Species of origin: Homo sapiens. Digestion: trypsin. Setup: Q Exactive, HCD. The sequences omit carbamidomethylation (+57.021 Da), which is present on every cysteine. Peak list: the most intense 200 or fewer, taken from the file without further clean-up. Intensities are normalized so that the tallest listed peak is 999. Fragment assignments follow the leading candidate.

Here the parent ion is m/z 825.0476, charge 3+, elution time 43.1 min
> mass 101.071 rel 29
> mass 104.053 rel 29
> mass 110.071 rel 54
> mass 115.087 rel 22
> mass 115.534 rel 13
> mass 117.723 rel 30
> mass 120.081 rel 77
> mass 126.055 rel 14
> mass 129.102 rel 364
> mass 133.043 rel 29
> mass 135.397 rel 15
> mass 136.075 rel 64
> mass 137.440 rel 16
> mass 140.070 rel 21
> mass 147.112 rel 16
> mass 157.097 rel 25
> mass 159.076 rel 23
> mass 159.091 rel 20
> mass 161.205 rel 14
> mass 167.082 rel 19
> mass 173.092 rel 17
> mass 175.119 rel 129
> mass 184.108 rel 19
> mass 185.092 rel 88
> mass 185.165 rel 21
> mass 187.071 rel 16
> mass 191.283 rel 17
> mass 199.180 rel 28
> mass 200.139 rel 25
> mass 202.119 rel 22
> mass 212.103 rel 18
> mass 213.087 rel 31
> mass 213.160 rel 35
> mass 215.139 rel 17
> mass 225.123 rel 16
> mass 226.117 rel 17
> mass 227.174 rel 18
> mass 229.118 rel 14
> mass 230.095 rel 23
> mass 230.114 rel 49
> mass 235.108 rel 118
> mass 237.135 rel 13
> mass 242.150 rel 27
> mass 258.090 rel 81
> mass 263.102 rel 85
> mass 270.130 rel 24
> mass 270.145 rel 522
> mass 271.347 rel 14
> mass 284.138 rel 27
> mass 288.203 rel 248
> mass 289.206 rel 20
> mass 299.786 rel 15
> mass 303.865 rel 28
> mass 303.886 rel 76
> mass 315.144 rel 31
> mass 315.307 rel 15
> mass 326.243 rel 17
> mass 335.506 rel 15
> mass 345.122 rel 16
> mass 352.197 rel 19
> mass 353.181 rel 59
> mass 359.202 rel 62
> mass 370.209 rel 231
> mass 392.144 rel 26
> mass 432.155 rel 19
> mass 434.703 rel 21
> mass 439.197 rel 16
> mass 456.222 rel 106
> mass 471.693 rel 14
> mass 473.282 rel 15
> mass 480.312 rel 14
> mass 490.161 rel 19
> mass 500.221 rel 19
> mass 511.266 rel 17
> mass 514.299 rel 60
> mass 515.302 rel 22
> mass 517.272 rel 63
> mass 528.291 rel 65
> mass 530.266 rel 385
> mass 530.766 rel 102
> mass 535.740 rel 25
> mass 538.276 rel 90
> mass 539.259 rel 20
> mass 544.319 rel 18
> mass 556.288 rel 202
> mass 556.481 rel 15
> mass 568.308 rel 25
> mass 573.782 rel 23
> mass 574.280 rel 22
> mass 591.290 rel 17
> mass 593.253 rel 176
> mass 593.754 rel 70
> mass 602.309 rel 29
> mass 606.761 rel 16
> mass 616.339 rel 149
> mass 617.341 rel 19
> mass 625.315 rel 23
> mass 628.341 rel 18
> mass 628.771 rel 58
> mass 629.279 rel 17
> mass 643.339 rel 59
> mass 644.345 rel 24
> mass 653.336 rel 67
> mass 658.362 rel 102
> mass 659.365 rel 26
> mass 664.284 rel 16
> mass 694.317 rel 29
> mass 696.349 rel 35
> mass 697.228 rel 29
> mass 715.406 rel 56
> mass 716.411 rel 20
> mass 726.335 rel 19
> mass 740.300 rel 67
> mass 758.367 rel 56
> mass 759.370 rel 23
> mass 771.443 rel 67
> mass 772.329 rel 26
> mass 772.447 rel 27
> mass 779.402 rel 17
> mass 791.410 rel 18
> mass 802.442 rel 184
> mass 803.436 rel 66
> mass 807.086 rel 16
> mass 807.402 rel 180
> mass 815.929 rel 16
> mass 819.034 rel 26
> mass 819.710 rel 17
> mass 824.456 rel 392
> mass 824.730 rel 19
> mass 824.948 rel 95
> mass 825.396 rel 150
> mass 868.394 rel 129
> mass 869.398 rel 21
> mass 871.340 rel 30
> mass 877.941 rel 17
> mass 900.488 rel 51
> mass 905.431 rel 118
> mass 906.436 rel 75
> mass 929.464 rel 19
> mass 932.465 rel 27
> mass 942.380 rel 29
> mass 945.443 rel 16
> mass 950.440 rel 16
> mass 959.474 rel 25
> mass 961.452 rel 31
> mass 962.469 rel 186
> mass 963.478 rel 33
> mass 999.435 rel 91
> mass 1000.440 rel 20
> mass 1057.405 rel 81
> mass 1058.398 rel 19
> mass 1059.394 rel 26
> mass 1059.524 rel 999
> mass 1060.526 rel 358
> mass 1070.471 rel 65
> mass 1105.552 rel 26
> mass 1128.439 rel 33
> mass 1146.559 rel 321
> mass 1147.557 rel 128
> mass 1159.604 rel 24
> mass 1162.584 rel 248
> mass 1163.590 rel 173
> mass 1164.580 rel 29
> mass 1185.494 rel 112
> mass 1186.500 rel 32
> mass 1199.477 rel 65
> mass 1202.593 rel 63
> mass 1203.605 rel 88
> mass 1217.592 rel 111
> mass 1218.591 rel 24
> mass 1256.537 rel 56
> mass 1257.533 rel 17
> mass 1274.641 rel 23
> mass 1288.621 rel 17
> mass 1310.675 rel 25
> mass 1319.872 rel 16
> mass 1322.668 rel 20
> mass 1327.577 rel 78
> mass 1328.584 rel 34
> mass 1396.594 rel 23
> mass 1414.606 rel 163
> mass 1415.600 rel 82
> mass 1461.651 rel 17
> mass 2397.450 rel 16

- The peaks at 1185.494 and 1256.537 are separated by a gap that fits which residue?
  Gap of 71.043 observed, consistent with residue mass 71.037 for alanine (A).

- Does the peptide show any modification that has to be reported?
  No, none to report.

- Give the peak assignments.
  104.053 is imm(M); 133.043 is imm(C(cam)); 157.097 is internal-SP-28; 159.076 is internal-AS; 167.082 is internal-SP-18; 175.119 is y1; 185.092 is internal-SP; 187.071 is internal-AD; 202.119 is y3^2; 212.103 is internal-AAS-18; 229.118 is internal-DL; 230.095 is internal-PC-28; 230.114 is internal-AAS; 258.090 is internal-PC; 288.203 is y2; 289.206 is y2 isotope; 345.122 is internal-SPC; 432.155 is internal-SPCS; 434.703 is b9^2; 500.221 is b10^2; 517.272 is y4; 530.266 is y9^2; 530.766 is y9^2 isotope; 535.740 is b11^2; 573.782 is y10^2; 574.280 is y10^2 isotope; 593.253 is b12^2; 593.754 is b12^2 isotope; 616.339 is y5; 617.341 is y5 isotope; 625.315 is b6; 628.771 is b13^2; 664.284 is b14^2; 696.349 is b7; 715.406 is y6; 716.411 is y6 isotope; 802.442 is y7; 819.034 is precursor-18^3; 868.394 is b9; 869.398 is b9 isotope; 945.443 is y8-17; 962.469 is y8; 963.478 is y8 isotope; 999.435 is b10; 1000.440 is b10 isotope; 1059.524 is y9; 1060.526 is y9 isotope; 1070.471 is b11; 1146.559 is y10; 1147.557 is y10 isotope; 1185.494 is b12; 1186.500 is b12 isotope; 1217.592 is y11; 1218.591 is y11 isotope; 1256.537 is b13; 1257.533 is b13 isotope; 1288.621 is y12; 1327.577 is b14; 1328.584 is b14 isotope; 1396.594 is b15-18; 1414.606 is b15; 1415.600 is b15 isotope

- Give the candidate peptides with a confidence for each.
  KPPAACAGDMADAASPCSVVNDLR
P(correct): 99%